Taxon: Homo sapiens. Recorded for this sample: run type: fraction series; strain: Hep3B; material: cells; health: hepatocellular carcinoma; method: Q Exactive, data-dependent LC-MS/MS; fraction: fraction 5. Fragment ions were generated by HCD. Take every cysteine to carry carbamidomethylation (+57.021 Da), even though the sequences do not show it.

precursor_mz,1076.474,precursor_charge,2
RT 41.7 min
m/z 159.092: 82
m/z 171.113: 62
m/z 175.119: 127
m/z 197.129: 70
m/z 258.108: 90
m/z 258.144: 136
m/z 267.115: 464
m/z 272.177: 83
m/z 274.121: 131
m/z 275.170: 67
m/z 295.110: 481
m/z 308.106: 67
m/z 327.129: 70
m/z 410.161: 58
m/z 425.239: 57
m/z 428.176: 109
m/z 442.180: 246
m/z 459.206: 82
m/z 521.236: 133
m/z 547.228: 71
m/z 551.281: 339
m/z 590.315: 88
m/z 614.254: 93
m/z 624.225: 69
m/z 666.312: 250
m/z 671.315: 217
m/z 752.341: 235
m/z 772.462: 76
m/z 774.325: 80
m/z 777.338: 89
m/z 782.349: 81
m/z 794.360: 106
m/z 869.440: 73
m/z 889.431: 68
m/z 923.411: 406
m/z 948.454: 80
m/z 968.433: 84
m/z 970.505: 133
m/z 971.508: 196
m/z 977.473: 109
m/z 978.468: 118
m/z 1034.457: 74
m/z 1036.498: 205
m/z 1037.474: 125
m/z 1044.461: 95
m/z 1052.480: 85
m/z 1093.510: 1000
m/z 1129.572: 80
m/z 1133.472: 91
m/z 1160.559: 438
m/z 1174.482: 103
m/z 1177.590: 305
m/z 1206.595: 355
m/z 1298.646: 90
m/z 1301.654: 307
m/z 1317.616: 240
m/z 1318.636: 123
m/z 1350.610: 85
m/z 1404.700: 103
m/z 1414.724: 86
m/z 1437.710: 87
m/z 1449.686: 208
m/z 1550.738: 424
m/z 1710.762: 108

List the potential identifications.
MYFCTDQLGLEQDFEQK
Probability: 99%

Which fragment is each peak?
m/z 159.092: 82 none
m/z 171.113: 62 internal LG
m/z 175.119: 127 none
m/z 197.129: 70 none
m/z 258.108: 90 internal EQ
m/z 258.144: 136 y2-17
m/z 267.115: 464 a2
m/z 272.177: 83 none
m/z 274.121: 131 none
m/z 275.170: 67 y2
m/z 295.110: 481 b2
m/z 308.106: 67 internal FC
m/z 327.129: 70 none
m/z 410.161: 58 none
m/z 425.239: 57 none
m/z 428.176: 109 none
m/z 442.180: 246 b3
m/z 459.206: 82 none
m/z 521.236: 133 none
m/z 547.228: 71 none
m/z 551.281: 339 y4
m/z 590.315: 88 none
m/z 614.254: 93 none
m/z 624.225: 69 none
m/z 666.312: 250 y5
m/z 671.315: 217 none
m/z 752.341: 235 none
m/z 772.462: 76 none
m/z 774.325: 80 none
m/z 777.338: 89 y6-17
m/z 782.349: 81 none
m/z 794.360: 106 y6
m/z 869.440: 73 none
m/z 889.431: 68 none
m/z 923.411: 406 y7
m/z 948.454: 80 none
m/z 968.433: 84 none
m/z 970.505: 133 none
m/z 971.508: 196 none
m/z 977.473: 109 none
m/z 978.468: 118 none
m/z 1034.457: 74 none
m/z 1036.498: 205 y8
m/z 1037.474: 125 none
m/z 1044.461: 95 none
m/z 1052.480: 85 none
m/z 1093.510: 1000 y9
m/z 1129.572: 80 none
m/z 1133.472: 91 none
m/z 1160.559: 438 none
m/z 1174.482: 103 none
m/z 1177.590: 305 none
m/z 1206.595: 355 y10
m/z 1298.646: 90 none
m/z 1301.654: 307 none
m/z 1317.616: 240 y11-17
m/z 1318.636: 123 none
m/z 1350.610: 85 none
m/z 1404.700: 103 none
m/z 1414.724: 86 none
m/z 1437.710: 87 none
m/z 1449.686: 208 y12
m/z 1550.738: 424 y13
m/z 1710.762: 108 y14

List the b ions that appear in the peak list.
b2 and b3.

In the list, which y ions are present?
y2, y4, y5, y6, y7, y8, y9, y10, y12, y13 and y14.